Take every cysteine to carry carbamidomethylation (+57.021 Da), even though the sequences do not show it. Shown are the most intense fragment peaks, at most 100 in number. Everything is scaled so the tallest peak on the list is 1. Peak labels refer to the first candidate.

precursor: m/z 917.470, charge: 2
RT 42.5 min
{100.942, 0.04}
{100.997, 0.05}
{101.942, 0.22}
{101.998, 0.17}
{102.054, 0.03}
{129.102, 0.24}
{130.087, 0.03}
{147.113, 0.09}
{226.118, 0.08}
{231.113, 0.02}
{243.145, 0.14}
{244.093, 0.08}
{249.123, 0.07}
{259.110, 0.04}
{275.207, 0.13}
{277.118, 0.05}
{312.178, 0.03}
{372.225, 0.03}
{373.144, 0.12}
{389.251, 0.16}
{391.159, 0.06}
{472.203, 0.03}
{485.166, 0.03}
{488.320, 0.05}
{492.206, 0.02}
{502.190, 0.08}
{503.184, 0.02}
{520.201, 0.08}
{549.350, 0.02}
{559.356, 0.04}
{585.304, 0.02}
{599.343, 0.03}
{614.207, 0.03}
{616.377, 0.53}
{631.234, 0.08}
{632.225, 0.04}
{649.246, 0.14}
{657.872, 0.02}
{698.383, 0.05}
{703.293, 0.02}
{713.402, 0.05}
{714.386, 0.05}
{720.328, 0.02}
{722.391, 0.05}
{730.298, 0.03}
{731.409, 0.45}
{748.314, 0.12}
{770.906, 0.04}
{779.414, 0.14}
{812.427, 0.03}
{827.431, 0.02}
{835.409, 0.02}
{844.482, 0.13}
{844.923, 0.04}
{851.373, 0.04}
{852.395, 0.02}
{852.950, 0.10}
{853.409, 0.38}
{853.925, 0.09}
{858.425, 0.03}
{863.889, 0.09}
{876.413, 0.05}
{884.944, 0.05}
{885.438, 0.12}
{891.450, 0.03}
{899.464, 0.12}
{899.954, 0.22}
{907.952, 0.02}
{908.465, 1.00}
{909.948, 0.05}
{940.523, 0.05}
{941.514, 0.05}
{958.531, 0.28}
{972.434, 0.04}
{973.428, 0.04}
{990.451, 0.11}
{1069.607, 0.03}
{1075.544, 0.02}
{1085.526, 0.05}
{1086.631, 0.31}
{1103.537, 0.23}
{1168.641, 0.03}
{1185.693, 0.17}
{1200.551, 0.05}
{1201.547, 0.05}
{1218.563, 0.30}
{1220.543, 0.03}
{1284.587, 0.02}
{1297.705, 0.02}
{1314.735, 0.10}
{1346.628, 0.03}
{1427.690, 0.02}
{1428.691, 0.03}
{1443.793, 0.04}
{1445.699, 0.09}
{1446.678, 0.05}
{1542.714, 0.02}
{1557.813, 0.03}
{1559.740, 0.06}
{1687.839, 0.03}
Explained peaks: 147.113: y1+, 275.207: y2+, 389.251: y3+, 488.320: y4+, 559.356: y5+, 616.377: y6+, 731.409: y7+, 844.482: y8+, 958.531: y9+, 1086.631: y10+, 1185.693: y11+, 1314.735: y12+, 657.872: y12++, 722.391: y13++, 1557.813: y14+, 779.414: y14++, 852.950: y15++, 277.118: b2+, 391.159: b3+, 520.201: b4+, 649.246: b5+, 748.314: b6+, 876.413: b7+, 990.451: b8+, 1103.537: b9+, 1218.563: b10+, 1346.628: b12+, 1445.699: b13+, 1559.740: b14+, 1687.839: b15+, 129.102: y1-H2O+, 130.087: y1-NH3+, 372.225: y3-NH3+, 940.523: y9-H2O+, 1069.607: y10-NH3+, 1297.705: y12-NH3+, 770.906: y14-NH3++, 259.110: b2-H2O+, 502.190: b4-H2O+, 631.234: b5-H2O+, 632.225: b5-NH3+, 730.298: b6-H2O+, 972.434: b8-H2O+, 973.428: b8-NH3+, 1085.526: b9-H2O+, 1200.551: b10-H2O+, 1201.547: b10-NH3+, 1427.690: b13-H2O+, 1542.714: b14-NH3+, 835.409: b15-H2O++, 102.054: a1+, 249.123: a2+, 492.206: a4+, 1075.544: a9+, 908.465: parent-H2O++, 243.145: int KN, 244.093: int NE, 472.203: int NEEV, 1428.691: b13-H2O+ M+1
Suggested sequence: EFNEEVKNIDGAVNKK
Reliability: 0.99
Molecular formula: C79H128N22O28
Monoisotopic mass: 1832.9268 Da
Backbone bonds with an ion: 15 of 15
From protein: Tetratricopeptide repeat protein (DWX27_16610, A0A412P5Y6)

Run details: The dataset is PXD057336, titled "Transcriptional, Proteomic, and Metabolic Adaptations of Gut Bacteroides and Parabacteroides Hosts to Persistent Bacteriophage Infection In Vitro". enzyme=trypsin. MS2 spectra: HCD, acquired on Orbitrap Exploris 480.